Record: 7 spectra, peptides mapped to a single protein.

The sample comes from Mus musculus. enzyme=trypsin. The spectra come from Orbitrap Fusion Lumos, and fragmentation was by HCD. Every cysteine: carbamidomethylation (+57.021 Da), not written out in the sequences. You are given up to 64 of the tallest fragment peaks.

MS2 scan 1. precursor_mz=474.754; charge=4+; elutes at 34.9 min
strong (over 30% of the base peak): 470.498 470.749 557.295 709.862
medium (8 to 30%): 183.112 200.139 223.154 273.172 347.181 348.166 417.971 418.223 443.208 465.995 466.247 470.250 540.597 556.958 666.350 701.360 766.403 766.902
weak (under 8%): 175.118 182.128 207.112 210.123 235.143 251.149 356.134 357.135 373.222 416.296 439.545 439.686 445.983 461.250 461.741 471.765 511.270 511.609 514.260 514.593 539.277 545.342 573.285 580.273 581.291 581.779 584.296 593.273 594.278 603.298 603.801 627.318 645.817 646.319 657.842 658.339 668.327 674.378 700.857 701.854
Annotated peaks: p-NH3++++ isotope at 470.749; p-NH3++++ at 470.498; y12++ at 709.862; y14+++ isotope at 557.295; y14+++ at 556.958; p-H2O++++ at 470.250; b3-NH3 at 348.166; b3-H2O at 347.181; y14++++ isotope at 418.223; y13++ isotope at 766.902; y11++ at 666.350; y13++ at 766.403; a2 at 200.139; int HI-CO at 223.154; y12-H2O++ isotope at 701.360; y14++++ at 417.971; y4++ at 273.172; b2-H2O at 210.123; y4 at 545.342; y5 at 674.378; int HI at 251.149; y12-H2O++ at 700.857; b11-NH3++ isotope at 603.801; b11-NH3++ at 603.298; y9++ at 581.291; y3 at 416.296; b4-NH3 at 461.250; y13+++ at 511.270; y11-NH3++ isotope at 658.339; y11-NH3++ at 657.842
Best hit: QVHISGIRDSEEERIK (prob. 99%)

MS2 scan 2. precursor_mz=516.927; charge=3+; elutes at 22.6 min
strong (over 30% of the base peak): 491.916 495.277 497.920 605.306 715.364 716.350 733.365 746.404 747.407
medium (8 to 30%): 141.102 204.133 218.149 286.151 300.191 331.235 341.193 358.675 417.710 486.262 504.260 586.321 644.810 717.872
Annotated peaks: y5 at 605.306; b5 at 715.364; y6 at 733.365; y2 at 204.133; y3 at 341.193; b4 at 586.321; y4 at 504.260; y7++ at 417.710; y11-H2O++ at 644.810; y6-NH3++ at 358.675
Best hit: K[+114.0429]TLEETQTYHGK (prob. 99%)

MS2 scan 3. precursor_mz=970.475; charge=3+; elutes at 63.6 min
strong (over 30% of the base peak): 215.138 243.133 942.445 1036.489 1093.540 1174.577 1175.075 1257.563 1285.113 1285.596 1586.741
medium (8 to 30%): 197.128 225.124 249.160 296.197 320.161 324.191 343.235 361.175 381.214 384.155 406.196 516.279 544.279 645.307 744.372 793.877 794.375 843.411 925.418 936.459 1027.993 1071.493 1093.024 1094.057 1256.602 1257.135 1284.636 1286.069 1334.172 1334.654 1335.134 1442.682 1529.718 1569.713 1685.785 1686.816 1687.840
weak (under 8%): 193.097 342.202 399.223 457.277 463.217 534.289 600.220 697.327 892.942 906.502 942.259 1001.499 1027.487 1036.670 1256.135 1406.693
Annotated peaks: y8 at 942.445; a2 at 215.138; b2 at 243.133; y21++ isotope at 1175.075; y14 at 1586.741; y19++ at 1036.489; y10 at 1257.563; y21++ at 1174.577; y23++ at 1284.636; y20++ at 1093.024; b4-H2O at 381.214; y15 at 1685.785; y3 at 343.235; y9 at 1071.493; b3-H2O at 324.191; y17++ at 936.459; int PV at 197.128; int GYY at 384.155; y12 at 1442.682; y15++ at 843.411; b5-H2O at 544.279; y14++ isotope at 794.375; y8-NH3 at 925.418; b2-H2O at 225.124; y13 at 1529.718; y19-NH3++ at 1027.993; y24++ at 1334.172; int VGY at 320.161; y14++ at 793.877; y14-NH3 at 1569.713; int YIE at 406.196; int PCNNN at 600.220; y4 at 457.277; y16++ at 892.942; b4 at 399.223; y8-NH3++ at 463.217; b3 at 342.202; y19-H2O++ at 1027.487
Best hit: ELVGYYIEASVVGSGKWEPCNNNPVK (prob. 99%)

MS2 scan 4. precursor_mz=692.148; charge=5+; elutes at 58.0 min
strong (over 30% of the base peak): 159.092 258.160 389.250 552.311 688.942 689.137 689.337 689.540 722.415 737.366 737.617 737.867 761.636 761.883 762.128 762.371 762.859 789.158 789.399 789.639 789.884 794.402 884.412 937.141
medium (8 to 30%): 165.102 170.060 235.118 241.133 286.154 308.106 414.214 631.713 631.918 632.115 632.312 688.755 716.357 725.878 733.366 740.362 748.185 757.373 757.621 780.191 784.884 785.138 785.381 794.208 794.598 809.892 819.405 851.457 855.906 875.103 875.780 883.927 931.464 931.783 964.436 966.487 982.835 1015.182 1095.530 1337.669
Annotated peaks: y4 at 552.311; a2 at 258.160; y24+++ at 937.141; y13++ at 794.402; y6 at 722.415; y3 at 389.250; W immonium at 159.092; b2 at 286.154; y8 at 966.487; y7 at 851.457; y9 at 1095.530; y26+++ at 1015.182; p-NH3^5 at 688.755; b3 at 414.214; y12++ at 725.878; y23+++ at 875.103; y25+++ at 982.835; b14-NH3++ at 809.892; y11 at 1337.669
Best hit: WVQPHWSGDRATLTFSHLNKEDEGLYTIR (prob. 99%)

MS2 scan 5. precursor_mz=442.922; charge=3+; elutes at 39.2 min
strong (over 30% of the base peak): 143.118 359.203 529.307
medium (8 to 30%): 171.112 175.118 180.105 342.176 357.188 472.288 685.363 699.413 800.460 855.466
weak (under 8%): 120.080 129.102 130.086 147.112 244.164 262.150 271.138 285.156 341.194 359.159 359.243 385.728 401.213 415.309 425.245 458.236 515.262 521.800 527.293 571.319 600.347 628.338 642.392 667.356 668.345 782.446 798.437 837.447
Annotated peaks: y5 at 529.307; y3 at 359.203; a2 at 143.118; y7 at 699.413; y8 at 800.460; b2 at 171.112; y1 at 175.118; y3-NH3 at 342.176; y3++ at 180.105; b6 at 685.363; y4 at 472.288; int NK[+114.0429] at 357.188; b8 at 855.466; y2 at 262.150; b5 at 628.338; y6 at 642.392; y3-H2O at 341.194; b7 at 798.437; a5 at 600.347; int NK[+114.0429]T at 458.236; b8-H2O at 837.447; b6-H2O at 667.356; y8-H2O at 782.446; b3 at 285.156; y9++ at 521.800; int K[+114.0429]TG at 401.213; b4 at 527.293
Best hit: AVNK[+114.0429]TGIGLPSR (prob. 99%)

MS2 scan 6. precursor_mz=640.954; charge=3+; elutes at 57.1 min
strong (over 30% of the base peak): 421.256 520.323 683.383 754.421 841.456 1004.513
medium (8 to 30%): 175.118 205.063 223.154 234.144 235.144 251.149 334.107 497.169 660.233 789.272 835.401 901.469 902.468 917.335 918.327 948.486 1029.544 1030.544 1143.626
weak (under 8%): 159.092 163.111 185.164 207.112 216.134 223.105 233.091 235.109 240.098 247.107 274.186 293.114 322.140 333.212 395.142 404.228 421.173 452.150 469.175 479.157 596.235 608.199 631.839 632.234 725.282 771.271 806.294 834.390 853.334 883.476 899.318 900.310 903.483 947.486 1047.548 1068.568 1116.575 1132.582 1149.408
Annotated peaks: y7 at 841.456; y5 at 683.383; y6 at 754.421; y8 at 1004.513; y4 at 520.323; y3 at 421.256; b5 at 660.233; b7 at 917.335; b4 at 497.169; b3 at 334.107; b6 at 789.272; y1 at 175.118; b2 at 205.063; b5-CH4SO at 596.235; a5 at 632.234; int YEQ at 421.173; y2 at 274.186; int AY-CO at 207.112; b7-H2O at 899.318; b7-CH4SO at 853.334; int AY at 235.109; y9 at 1132.582; int EY at 293.114; a4 at 469.175; b7-NH3 at 900.310; y3-NH3 at 404.228; int YSA at 322.140; b9-H2O at 1149.408; b4-H2O at 479.157; b6-H2O at 771.271
Best hit: M[+15.9949]GEYYEQYSAYVFVR (prob. 99%)

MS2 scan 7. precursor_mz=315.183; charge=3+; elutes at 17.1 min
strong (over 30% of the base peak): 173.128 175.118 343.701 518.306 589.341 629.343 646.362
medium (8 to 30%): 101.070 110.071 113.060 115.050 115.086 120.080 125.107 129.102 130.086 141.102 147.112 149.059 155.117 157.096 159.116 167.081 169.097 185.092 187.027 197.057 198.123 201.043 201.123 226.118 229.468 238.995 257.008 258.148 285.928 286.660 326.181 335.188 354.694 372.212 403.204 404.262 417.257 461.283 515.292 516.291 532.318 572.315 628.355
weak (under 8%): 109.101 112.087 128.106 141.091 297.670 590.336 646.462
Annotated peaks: y4 at 646.362; y3 at 518.306; a2 at 173.128; y1 at 175.118; y4-NH3 at 629.343; b2 at 201.123; y5++ at 372.212; y4-H2O at 628.355; y2 at 417.257; Q immonium at 101.070; R-NH3 immonium at 112.087
Best hit: LSPQTK[+114.0429]R (prob. 98%)

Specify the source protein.
Myomesin-1 (Myom1, Q62234).